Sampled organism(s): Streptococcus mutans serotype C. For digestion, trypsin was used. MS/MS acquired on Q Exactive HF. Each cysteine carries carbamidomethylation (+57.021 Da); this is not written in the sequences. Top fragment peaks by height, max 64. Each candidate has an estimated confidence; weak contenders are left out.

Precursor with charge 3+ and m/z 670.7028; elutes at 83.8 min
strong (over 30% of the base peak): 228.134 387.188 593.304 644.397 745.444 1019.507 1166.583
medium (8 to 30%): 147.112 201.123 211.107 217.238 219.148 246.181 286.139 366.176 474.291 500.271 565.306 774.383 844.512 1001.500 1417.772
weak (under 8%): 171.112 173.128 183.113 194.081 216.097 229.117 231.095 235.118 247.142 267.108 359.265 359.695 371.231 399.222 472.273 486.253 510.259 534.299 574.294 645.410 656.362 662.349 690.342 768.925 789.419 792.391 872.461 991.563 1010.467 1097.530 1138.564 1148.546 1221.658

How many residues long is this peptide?
18 residues in total.

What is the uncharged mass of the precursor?
The value is 2009.087 Da, the product of (m/z − 1.00728) and 3.

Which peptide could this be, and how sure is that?
VQVEHPVTEFVTGIDIVK
ID confidence: 99%

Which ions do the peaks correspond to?
147.112 (y1), 171.112 (int GI), 173.128 (int VT-CO), 183.113 (int VT-H2O), 201.123 (int VT), 211.107 (b2-NH3), 219.148 (int FV-CO), 228.134 (b2), 229.117 (int VE), 231.095 (int TE), 235.118 (int HP), 246.181 (y2), 247.142 (int FV), 267.108 (int EH), 286.139 (int GID), 359.265 (y3), 366.176 (int VEH), 371.231 (int VTGI), 387.188 (int TGID), 399.222 (int GIDI), 474.291 (y4), 510.259 (b9^2+), 565.306 (a5), 593.304 (b5), 644.397 (y6), 745.444 (y7), 768.925 (y14-H2O^2+), 789.419 (b7), 844.512 (y8), 872.461 (b8-H2O), 1001.500 (b9-H2O), 1019.507 (b9), 1166.583 (b10), 1221.658 (y11)